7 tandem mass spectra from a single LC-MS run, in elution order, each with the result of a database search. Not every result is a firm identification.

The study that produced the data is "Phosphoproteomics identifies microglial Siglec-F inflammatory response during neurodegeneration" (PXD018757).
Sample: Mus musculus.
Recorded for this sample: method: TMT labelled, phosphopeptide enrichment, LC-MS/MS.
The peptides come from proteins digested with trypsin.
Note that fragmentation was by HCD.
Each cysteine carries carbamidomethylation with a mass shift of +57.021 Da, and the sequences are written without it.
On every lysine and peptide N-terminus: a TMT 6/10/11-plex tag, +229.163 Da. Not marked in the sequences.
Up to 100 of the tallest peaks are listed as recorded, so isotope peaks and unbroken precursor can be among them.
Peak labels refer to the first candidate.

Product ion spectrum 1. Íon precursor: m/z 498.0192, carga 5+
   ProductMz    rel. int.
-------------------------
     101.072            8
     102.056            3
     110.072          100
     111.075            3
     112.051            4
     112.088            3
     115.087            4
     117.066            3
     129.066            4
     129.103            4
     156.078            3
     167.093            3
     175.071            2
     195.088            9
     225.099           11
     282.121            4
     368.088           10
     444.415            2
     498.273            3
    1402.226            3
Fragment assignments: no assignments
Proposed sequence: no reliable match

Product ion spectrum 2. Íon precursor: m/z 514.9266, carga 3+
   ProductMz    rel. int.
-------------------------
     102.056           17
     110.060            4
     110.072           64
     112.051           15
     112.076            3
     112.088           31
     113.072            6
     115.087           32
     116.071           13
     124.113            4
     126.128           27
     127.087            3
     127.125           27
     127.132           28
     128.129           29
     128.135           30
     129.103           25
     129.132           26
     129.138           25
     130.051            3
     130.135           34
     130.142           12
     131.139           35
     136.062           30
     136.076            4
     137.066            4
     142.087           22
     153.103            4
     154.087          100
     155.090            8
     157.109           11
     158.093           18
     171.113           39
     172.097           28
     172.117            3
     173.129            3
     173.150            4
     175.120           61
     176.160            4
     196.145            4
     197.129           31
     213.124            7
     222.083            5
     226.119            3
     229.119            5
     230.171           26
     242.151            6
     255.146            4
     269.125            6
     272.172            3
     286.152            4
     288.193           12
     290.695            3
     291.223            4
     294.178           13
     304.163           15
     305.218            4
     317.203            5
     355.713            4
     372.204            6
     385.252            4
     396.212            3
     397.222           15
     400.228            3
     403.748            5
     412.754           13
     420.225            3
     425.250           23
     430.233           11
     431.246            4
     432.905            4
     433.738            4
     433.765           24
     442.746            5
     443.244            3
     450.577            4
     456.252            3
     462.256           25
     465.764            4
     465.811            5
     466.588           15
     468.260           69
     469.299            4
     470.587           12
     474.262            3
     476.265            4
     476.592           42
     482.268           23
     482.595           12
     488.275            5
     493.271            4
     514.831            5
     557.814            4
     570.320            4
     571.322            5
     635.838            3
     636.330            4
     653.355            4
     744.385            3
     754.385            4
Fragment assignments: {"175.12": "y1+ +R", "304.16": "y2+ +E", "317.20": "b1+ +S", "431.25": "b2+ +N", "294.18": "b3++ +R", "157.11": "y1-H2O+", "158.09": "y1-NH3+", "286.15": "y2-H2O+", "570.32": "b3-NH3+", "372.20": "b5-H3PO4++", "493.27": "b7-H3PO4++", "571.32": "b8-H3PO4++", "635.84": "b9-H3PO4++", "482.27": "parent-H3PO4+++", "102.06": "Imm-E", "112.09": "Imm-R-NH3", "230.17": "intact tag", "126.13": "tag reporter", "127.13": "tag reporter", "127.13": "tag reporter", "128.13": "tag reporter", "128.14": "tag reporter", "129.13": "tag reporter", "129.14": "tag reporter", "130.14": "tag reporter", "130.14": "tag reporter", "131.14": "tag reporter"}
Proposed sequence: SNRS[+79.9663]SIERER
Posterior probability: 0.50
Next best: SNRSS[+79.9663]IERER (prob. 0.40)

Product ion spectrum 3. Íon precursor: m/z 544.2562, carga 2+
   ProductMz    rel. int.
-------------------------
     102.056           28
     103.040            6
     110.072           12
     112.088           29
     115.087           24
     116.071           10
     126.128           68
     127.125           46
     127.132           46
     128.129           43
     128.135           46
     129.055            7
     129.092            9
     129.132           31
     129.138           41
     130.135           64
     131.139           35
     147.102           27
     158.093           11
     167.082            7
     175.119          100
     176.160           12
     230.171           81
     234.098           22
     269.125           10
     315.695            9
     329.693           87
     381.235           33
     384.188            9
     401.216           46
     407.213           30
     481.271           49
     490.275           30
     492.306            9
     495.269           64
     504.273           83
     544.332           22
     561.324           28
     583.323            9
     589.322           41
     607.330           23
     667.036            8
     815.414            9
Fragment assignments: no assignments
Proposed sequence: unidentified

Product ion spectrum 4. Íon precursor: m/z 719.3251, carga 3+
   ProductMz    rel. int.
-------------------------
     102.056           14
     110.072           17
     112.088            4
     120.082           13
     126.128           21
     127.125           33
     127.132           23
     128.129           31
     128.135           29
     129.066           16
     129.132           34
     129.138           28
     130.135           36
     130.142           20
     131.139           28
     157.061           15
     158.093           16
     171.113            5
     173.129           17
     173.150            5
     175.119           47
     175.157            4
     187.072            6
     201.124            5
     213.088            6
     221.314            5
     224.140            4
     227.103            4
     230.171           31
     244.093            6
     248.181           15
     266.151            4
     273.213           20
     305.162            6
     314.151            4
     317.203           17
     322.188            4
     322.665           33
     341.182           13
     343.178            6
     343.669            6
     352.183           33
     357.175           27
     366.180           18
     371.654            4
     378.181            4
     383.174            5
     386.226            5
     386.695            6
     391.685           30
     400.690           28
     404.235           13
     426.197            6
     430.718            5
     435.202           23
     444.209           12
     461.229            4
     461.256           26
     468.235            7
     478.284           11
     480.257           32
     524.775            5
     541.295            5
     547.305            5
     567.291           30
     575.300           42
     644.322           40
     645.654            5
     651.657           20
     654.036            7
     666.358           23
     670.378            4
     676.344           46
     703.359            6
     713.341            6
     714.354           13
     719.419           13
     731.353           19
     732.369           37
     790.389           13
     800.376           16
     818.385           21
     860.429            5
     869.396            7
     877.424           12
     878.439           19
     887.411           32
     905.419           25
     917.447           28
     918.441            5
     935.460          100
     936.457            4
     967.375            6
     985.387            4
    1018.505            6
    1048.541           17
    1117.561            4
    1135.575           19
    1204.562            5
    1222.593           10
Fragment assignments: no assignments
Proposed sequence: no confident match

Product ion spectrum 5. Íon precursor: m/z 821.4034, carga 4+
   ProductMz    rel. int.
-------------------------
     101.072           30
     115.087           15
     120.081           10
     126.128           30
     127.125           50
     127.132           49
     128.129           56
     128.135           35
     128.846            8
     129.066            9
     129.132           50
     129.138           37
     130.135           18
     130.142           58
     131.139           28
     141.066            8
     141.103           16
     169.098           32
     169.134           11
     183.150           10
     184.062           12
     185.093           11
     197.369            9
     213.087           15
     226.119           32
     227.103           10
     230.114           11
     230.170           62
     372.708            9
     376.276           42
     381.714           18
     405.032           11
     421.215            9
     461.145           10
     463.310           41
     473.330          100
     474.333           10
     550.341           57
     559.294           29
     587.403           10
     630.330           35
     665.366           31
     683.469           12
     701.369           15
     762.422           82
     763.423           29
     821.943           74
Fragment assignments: no assignments
Proposed sequence: unknown

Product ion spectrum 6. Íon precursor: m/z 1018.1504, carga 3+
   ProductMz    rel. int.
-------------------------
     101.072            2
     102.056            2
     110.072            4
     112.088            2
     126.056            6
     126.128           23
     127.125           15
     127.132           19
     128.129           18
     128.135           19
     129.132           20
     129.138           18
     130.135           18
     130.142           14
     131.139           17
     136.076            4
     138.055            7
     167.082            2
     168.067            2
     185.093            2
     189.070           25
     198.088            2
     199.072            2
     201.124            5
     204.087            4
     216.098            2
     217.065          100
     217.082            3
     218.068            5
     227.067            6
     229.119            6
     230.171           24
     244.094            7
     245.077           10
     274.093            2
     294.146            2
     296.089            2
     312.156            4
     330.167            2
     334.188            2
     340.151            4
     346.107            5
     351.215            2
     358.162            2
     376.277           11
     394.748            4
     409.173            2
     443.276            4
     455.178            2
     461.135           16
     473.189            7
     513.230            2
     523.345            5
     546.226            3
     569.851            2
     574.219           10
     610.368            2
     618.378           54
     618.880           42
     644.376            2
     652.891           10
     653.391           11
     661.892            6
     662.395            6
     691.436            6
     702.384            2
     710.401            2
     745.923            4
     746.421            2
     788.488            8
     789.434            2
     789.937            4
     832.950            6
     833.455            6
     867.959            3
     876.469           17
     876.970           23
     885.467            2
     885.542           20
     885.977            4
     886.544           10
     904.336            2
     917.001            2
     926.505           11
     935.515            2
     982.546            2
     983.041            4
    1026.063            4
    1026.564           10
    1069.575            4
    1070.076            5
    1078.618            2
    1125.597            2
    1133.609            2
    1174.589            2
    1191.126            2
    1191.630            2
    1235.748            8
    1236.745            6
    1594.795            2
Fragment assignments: no assignments
Proposed sequence: no reliable match

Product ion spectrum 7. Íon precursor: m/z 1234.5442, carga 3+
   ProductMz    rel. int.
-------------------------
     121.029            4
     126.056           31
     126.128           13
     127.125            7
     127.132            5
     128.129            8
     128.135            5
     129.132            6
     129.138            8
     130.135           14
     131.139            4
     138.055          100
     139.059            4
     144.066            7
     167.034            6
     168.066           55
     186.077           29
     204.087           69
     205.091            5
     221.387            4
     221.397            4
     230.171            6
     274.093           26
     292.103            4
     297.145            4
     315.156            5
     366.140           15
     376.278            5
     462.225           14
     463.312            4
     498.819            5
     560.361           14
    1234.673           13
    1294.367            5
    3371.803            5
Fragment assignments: no assignments
Proposed sequence: none found